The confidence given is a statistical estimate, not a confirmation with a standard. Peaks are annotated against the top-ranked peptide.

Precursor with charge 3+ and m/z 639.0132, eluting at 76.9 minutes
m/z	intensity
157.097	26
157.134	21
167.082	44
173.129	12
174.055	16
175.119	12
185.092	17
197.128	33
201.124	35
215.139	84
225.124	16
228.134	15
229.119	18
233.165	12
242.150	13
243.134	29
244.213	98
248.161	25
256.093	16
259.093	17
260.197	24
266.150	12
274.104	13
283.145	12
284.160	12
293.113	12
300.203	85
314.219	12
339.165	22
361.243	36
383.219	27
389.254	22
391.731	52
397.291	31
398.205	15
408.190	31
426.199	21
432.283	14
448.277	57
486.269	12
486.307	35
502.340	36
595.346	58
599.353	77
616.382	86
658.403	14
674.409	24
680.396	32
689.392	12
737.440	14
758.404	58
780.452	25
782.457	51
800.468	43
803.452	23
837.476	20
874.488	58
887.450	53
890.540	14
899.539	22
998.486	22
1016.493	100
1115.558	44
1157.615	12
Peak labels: 157.097: int. PS-CO | 167.082: int. PS-H2O | 185.092: int. PS | 197.128: int. TL-H2O | 201.124: int. VE-CO | 215.139: int. TL | 228.134: int. IN | 229.119: int. VE | 259.093: int. EE | 260.197: y2 | 266.150: int. PSV-H2O | 284.160: int. PSV | 293.113: int. EY | 361.243: y3 | 389.254: b3 | 391.731: b7-H2O++ | 398.205: int. NPSV | 448.277: y4 | 502.340: b4 | 595.346: y5 | 599.353: b5-NH3 | 616.382: b5 | 758.404: y6 | 782.457: b7-H2O | 800.468: b7 | 887.450: y7 | 899.539: b8 | 998.486: y8-H2O | 1016.493: y8 | 1115.558: y9 | 1157.615: b10
Suggested sequence: KFIINPSVEEYFSTLK (high)
PTMs: none
Monoisotopic mass: 1914.0139 Da
Mass error: +2.0 ppm
Intensity explained: 59%
Bond coverage: 11 of 15
Protein: Chorein, putative (EHI_067970, C4LTZ3)
Location: 1626-1641
Neutral mass: 1914.018 Da
Order taken from the database: K1-I3, P6-S7, L15-K16

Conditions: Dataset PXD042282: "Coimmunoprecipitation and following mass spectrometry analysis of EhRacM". Organism of origin: Entamoeba histolytica HM-1:IMSS. Experimental condition: strain: HM-1:IMSS; material: trophozoites; genotype: HA-EhRacM overexpression; treatment: DSP crosslinking; medium: BIS medium; extract: anti-HA co-immunoprecipitation eluate. The peptides come from proteins digested with trypsin. Run on Orbitrap Fusion Lumos.